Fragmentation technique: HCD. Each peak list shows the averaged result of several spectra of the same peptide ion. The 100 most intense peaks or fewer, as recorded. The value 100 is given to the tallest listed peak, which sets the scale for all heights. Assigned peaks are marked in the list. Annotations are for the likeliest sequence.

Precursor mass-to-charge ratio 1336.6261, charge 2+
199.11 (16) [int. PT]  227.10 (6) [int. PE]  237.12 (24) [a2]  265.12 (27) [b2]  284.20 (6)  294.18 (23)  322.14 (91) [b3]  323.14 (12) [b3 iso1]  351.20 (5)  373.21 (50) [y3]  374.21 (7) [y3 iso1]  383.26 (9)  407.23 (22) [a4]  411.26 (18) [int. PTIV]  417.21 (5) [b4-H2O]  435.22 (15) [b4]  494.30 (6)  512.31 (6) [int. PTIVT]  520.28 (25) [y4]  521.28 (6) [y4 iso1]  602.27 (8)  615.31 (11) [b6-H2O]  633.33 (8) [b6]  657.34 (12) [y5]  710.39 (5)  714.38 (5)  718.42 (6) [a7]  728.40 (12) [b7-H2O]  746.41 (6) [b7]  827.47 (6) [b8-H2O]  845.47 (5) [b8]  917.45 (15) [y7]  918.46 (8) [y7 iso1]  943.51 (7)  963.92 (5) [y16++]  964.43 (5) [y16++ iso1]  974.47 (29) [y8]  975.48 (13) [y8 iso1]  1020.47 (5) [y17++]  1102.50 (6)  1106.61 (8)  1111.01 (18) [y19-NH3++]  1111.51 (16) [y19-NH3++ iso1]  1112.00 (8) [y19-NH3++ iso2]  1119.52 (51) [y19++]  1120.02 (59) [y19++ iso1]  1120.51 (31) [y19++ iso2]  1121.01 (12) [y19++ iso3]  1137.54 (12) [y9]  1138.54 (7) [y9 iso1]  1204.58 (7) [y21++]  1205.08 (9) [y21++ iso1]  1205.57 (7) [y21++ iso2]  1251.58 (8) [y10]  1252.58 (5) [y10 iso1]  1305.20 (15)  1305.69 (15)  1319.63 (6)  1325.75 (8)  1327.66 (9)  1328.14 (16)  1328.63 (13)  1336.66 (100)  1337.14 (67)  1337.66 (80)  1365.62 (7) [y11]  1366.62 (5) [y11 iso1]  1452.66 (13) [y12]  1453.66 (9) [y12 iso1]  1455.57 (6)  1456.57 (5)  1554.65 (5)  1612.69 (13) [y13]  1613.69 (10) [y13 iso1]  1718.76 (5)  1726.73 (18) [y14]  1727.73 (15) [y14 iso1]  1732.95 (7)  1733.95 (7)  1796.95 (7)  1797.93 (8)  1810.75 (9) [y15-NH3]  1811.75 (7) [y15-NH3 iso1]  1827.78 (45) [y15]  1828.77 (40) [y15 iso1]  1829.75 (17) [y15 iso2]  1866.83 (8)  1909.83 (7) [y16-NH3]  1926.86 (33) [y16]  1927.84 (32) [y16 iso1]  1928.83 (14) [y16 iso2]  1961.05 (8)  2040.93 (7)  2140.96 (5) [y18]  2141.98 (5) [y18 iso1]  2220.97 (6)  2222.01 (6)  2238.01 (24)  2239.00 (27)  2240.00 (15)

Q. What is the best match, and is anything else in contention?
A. TYGLPTIVTNC[Carbamidomethyl]SNNYGPYHFPEK
Confidence: 99%

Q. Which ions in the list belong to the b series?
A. b2, b3, b4, b6, b7 and b8.

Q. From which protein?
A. dTDP-glucose 4,6-dehydratase 1 (rfbB, P37759), residues 184 to 206.